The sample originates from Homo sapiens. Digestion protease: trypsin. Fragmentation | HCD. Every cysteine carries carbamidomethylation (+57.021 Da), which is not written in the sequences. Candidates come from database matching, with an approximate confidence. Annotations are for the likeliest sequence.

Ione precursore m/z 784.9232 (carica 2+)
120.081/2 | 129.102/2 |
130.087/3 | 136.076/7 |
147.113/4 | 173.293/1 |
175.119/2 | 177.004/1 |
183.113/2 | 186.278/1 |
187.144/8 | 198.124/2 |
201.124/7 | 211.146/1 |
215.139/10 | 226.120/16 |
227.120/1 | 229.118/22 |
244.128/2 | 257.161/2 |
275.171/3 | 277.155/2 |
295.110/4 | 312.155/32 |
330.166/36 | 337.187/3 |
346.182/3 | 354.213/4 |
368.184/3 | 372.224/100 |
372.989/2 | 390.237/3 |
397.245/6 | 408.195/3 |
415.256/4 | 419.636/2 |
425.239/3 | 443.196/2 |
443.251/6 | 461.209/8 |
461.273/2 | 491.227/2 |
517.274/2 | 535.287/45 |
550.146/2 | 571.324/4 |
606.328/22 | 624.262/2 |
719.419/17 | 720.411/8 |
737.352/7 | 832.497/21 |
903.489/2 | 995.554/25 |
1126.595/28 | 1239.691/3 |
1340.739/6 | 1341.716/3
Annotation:
ion	m/z
y1-H2O+	129.102
y1-NH3+	130.087
immonium Y	136.076
y1+	147.113
int(TL-CO)	187.144
int(PQ-CO)	198.124
a2+	201.124
int(TL)	215.139
int(PQ)	226.120
int(PQ) 13C	227.120
b2+	229.118
y2-H2O+	257.161
y2+	275.171
int(YL)	277.155
int(MY)	295.110
b3-H2O+	312.155
b3+	330.166
int(TLM)	346.182
y3-H2O+	354.213
y3+	372.224
int(YLL)	390.237
int(LMY)	408.195
a4+	415.256
b4-H2O+	425.239
b4+	443.251
int(DTLM)	461.209
int(YLLA)	461.273
y4-H2O+	517.274
y4+	535.287
y5+	606.328
y6+	719.419
b6+	737.352
y7+	832.497
y8+	995.554
y9+	1126.595
y10+	1239.691
y11+	1340.739
Putative IDs: {"IDTLMYLLAYPQK": 0.99}
Formula: C74H117N15O20S; Protein: DNA-directed RNA polymerase III subunit RPC2 (POLR3B, Q9NW08); Residues: 705-717; Species: Homo sapiens